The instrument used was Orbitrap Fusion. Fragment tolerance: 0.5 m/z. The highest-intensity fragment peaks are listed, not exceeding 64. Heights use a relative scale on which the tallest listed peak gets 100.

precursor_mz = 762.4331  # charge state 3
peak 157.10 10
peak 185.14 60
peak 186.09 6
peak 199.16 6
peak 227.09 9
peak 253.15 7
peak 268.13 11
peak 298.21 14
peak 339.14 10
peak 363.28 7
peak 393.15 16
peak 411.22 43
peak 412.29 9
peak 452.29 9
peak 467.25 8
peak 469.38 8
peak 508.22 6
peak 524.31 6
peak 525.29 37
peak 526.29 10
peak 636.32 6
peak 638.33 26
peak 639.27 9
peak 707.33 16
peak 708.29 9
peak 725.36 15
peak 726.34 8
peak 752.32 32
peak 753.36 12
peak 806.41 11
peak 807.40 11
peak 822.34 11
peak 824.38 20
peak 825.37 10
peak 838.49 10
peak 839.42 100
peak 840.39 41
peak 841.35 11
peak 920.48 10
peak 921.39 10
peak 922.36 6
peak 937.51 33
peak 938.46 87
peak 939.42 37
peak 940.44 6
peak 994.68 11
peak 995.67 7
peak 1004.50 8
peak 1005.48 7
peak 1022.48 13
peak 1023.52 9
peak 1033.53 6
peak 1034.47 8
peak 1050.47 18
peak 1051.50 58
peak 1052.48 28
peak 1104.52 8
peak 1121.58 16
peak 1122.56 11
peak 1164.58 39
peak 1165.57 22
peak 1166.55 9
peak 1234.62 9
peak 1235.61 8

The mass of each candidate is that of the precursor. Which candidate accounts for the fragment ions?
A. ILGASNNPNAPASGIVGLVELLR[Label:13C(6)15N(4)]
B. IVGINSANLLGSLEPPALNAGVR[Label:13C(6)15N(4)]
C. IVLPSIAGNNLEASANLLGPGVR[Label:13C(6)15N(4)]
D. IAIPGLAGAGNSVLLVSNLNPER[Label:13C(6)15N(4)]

Answer: D
Compare the matched b and y ions: 8 for A, 9 for B, 1 for C and 19 for D.

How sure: 0.99
Marked peaks:
mz,ion
157.10,a2
185.14,y1 or b2
298.21,b3
393.15,y3-H2O
411.22,y3
412.29,y3 M+1
452.29,b5
508.22,y4-NH3
525.29,y4
526.29,y4 M+1
636.32,b7
638.33,y5
639.27,y5 M+1
752.32,y6
753.36,y6 M+1
822.34,y7-NH3
824.38,b18^2
839.42,y7
840.39,y7 M+1
920.48,y8-H2O
938.46,y8
939.42,y8 M+1
994.68,y20^2
1004.50,b12-H2O
1022.48,b12
1023.52,b12 M+1
1033.53,y9-H2O
1034.47,y9-NH3
1051.50,y9
1052.48,y9 M+1
1104.52,b13-NH3
1121.58,b13
1122.56,b13 M+1
1164.58,y10
1165.57,y10 M+1
1234.62,b14
1235.61,b14 M+1